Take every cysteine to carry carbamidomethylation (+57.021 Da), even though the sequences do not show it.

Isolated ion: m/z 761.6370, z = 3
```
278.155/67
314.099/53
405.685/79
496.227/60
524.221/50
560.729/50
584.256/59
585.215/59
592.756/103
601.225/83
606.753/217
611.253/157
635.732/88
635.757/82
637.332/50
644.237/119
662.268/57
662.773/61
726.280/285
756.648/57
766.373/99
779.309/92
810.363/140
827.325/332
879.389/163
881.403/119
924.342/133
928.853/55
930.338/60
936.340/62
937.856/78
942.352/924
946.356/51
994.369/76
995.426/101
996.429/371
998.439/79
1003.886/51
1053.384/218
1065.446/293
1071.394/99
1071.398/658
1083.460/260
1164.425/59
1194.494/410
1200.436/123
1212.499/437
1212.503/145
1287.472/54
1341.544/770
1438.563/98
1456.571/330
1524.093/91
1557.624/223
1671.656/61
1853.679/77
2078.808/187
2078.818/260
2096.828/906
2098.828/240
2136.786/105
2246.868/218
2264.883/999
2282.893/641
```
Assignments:
278.155 y2
496.227 y4
585.215 internal PQEDD
606.753 b11²⁺
611.253 y5
635.732 y11-NH3²⁺
637.332 b6
644.237 y11²⁺
662.268 b12-H2O²⁺
662.773 b12-H2O²⁺ M+1
726.280 y6
766.373 b7
779.309 b14²⁺
827.325 y7
881.403 b8
924.342 y8-H2O
928.853 b17-H2O²⁺
936.340 y16²⁺
937.856 b17²⁺
942.352 y8
994.369 b18-H2O²⁺
996.429 b9
1053.384 y9-H2O
1065.446 b10-H2O
1071.398 y9
1083.460 b10
1194.494 b11-H2O
1200.436 y10
1212.503 b11
1287.472 y11
1341.544 b12
1438.563 b13-H2O
1456.571 b13
1557.624 b14
1853.679 y16-H2O
2078.818 y18-H2O
2096.828 y18
2136.786 b19
2282.893 prec
Plausible peptides:
#1 DAPKPQEDDSEEDTDDSMMK (very high, 99%)
Modified residues: none | Formula: C89H139N23O43S2 | Monoisotopic mass: 2281.8839 Da | Precursor error: +2.3 ppm | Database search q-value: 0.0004 | Order not fixed by the main ion series: D1-A2, P3-K4, P5-Q6

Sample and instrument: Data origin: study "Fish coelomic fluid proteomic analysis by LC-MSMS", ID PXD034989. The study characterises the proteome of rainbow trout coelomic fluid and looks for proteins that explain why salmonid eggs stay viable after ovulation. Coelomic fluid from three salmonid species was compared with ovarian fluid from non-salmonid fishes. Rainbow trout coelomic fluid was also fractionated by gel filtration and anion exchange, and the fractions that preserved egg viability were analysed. Sample conditions: organism: Oncorhynchus mykiss. Proteins were digested with trypsin. MS/MS acquired on timsTOF Pro.